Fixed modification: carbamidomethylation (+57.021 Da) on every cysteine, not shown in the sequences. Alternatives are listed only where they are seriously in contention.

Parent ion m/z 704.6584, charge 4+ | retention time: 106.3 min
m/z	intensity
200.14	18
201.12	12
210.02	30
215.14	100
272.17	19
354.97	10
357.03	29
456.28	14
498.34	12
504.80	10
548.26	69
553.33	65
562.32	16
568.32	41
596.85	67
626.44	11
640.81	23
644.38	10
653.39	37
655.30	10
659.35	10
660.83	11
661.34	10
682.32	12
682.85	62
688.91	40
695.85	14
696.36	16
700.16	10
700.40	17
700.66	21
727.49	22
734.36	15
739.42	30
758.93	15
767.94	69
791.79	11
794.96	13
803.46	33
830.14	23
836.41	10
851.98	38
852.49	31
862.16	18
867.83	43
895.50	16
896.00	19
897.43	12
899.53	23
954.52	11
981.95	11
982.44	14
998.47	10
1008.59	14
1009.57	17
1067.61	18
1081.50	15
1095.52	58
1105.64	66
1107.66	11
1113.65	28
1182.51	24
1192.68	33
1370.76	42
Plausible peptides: {"TILDKVKLDSPAGTALSPSGHTKLLPR": "99%"}
Chemical formula: C125H215N35O38
Monoisotopic mass: 2814.5967 Da
Precursor error: +2.8 ppm
Matched intensity: 59%
Bond coverage: 18 of 26
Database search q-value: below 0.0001
Protein match: Pyrroline-5-carboxylate reductase 1, mitochondrial (PYCR1, P32322)
Organism: Homo sapiens
Explained peaks:
mz,ion
272.17,y2
498.34,y4
626.44,y5
727.49,y6
1008.59,y9
504.80,y9^2+
1105.64,y10
553.33,y10^2+
1192.68,y11
596.85,y11^2+
653.39,y12^2+
688.91,y13^2+
739.42,y14^2+
767.94,y15^2+
803.46,y16^2+
851.98,y17^2+
568.32,y17^3+
895.50,y18^2+
1009.57,y20^2+
791.79,y23^3+
830.14,y24^3+
867.83,y25^3+
215.14,b2
1113.65,b10
644.38,y12-H2O^2+
758.93,y15-H2O^2+
896.00,b18-NH3^2+
700.16,p-H2O^4+
700.40,p-NH3^4+
201.12,internal LS
456.28,internal LDKV
700.66,p-NH3^4+ M+1

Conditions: The study covers Homo sapiens and Mus musculus. Proteins were cut into peptides with trypsin. Data acquired on Q Exactive.